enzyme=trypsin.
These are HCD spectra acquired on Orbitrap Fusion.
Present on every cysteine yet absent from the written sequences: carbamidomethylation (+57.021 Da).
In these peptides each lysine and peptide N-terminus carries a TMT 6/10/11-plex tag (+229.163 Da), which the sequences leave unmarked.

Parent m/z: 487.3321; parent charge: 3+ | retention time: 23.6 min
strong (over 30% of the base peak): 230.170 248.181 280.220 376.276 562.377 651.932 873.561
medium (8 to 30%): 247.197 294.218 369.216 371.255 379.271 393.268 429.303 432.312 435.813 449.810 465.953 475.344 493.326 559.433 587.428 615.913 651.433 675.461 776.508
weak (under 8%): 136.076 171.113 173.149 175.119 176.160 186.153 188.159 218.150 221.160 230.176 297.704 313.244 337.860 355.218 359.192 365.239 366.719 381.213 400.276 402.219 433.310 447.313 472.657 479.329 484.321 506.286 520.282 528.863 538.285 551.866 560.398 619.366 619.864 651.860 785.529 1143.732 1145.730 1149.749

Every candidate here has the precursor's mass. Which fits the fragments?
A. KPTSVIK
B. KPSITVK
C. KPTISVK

Answer: C

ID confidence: 0.99
Peak labels: 230.17 is tag ion | 294.22 is b1++ | 376.28 is y1+ | 393.27 is b3++ | 449.81 is b4++ | 475.34 is y2+ | 484.32 is b5-H2O++ | 493.33 is b5++ | 559.43 is a1+ | 562.38 is y3+ | 587.43 is b1+ | 675.46 is y4+ | 776.51 is y5+ | 785.53 is b3+ | 873.56 is y6+